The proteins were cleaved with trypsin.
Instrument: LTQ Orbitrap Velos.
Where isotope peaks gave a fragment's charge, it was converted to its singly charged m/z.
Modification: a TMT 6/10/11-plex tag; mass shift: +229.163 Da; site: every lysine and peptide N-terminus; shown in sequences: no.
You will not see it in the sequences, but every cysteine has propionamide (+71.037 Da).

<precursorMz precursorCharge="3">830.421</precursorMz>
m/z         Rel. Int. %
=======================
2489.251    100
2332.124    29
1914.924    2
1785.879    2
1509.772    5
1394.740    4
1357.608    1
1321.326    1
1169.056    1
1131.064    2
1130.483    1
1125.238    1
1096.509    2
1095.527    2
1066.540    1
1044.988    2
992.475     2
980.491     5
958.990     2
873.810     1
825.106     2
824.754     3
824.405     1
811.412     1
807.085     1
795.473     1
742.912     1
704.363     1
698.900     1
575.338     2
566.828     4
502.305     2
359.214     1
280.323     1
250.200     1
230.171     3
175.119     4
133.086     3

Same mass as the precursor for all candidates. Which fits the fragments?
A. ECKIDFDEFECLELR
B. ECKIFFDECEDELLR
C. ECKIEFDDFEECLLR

Result: C, ECKIEFDDFEECLLR.

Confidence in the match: near certain
What each peak is: {"y1": 175.119, "tag ion": 230.171, "b1": 359.214, "b4^2+": 502.305, "b5^2+": 566.828, "y4": 575.338, "p-NH3^3+": 824.754, "y7": 980.491, "b12^2+": 1044.988, "y8": 1095.527, "y10": 1357.608, "b7": 1394.740, "b8": 1509.772, "b10": 1785.879, "b11": 1914.924, "p": 2489.251}